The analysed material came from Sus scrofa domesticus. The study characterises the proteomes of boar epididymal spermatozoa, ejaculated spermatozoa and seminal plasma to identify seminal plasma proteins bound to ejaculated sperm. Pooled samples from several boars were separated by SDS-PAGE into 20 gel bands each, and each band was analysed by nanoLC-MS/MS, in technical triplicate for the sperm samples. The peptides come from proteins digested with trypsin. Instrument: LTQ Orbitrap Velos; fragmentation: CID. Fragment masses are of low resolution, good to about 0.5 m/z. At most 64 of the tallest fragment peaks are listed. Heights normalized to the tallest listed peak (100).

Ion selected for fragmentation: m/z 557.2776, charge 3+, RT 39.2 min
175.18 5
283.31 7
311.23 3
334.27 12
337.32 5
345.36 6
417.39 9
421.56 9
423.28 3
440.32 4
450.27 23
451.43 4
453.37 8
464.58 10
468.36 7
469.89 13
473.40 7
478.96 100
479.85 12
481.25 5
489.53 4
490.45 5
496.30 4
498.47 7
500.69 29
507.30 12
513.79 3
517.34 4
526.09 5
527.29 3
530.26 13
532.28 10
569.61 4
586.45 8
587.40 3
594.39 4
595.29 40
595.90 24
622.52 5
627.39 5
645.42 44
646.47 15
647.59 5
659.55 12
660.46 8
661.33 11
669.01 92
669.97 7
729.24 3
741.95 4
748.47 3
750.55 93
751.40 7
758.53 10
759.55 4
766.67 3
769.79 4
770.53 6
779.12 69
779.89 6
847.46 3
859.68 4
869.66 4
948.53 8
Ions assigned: 175.18 [y1 +R]; 417.39 [y3 +NQ]; 532.28 [y4 +D]; 661.33 [y5 +E]; 847.46 [y7 +GE]; 948.53 [y8 +T]; 595.29 [y10(2+) +LK]; 669.01 [y11(2+) +F]; 750.55 [y12(2+) +Y]; 500.69 [y12(3+)]; 779.12 [y13(2+) +G]; 334.27 [b3 +LGY]; 481.25 [b4 +F]; 594.39 [b5 +L]; 627.39 [b11(2+)]; 748.47 [b13(2+) +NQ]; 453.37 [a4]
Peptide: LGYFLKTGEEDNQR
How sure: 99%
Not ruled out: none
Calculated monoisotopic mass: 1668.8107 Da
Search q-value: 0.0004
Stretches of unproven order: G8-E9, N12-Q13